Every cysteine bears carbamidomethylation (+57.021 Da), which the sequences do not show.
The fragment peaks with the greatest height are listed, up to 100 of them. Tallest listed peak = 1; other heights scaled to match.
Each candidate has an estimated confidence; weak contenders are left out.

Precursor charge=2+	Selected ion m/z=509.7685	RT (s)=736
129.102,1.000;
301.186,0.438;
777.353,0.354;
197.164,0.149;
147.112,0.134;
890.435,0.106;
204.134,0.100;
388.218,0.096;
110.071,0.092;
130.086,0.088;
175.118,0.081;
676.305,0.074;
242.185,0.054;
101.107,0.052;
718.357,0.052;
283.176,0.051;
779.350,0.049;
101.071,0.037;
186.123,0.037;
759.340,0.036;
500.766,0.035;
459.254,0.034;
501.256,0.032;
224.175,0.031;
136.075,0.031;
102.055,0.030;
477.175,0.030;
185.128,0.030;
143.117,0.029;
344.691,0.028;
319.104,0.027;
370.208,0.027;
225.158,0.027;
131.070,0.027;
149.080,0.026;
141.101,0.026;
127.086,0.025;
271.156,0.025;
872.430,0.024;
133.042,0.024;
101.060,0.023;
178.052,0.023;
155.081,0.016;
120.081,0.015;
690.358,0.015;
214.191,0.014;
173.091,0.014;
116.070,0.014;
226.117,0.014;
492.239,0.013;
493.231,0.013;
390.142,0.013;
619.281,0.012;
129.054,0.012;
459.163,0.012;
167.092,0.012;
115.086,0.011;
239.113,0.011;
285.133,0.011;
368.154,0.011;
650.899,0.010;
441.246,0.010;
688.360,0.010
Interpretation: KITGCASPGK (confidence 0.99)
Modified residues: only the fixed ones; Formula: C42H75N13O14S; Precursor error: -5.2 ppm; Bond coverage: 9 of 9; From protein: T-complex protein 1 subunit delta (CCT4, P50991); Protein positions: 375-384
Fragment assignments: 147.112 y1, 204.134 y2, 301.186 y3, 388.218 y4, 459.254 y5, 619.281 y6, 676.305 y7, 777.353 y8, 890.435 y9, 242.185 b2, 718.357 b7, 872.430 b9, 129.102 y1-H2O, 130.086 y1-NH3, 186.123 y2-H2O, 283.176 y3-H2O, 370.208 y4-H2O, 441.246 y5-H2O, 759.340 y8-H2O, 224.175 b2-H2O, 225.158 b2-NH3, 101.107 a1, 214.191 a2, 690.358 a7, 500.766 precursor-H2O(2+), 501.256 precursor-NH3(2+), 127.086 PG-CO internal, 155.081 PG internal, 319.104 TGC internal, 390.142 TGCA internal, 133.042 imm. C(cam)

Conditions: The sample under study is from Homo sapiens. Experimental condition: run type: fraction series; strain: MHCC97H; material: cells; health: hepatocellular carcinoma; method: Q Exactive, data-dependent LC-MS/MS. For these spectra the fragmentation method was HCD.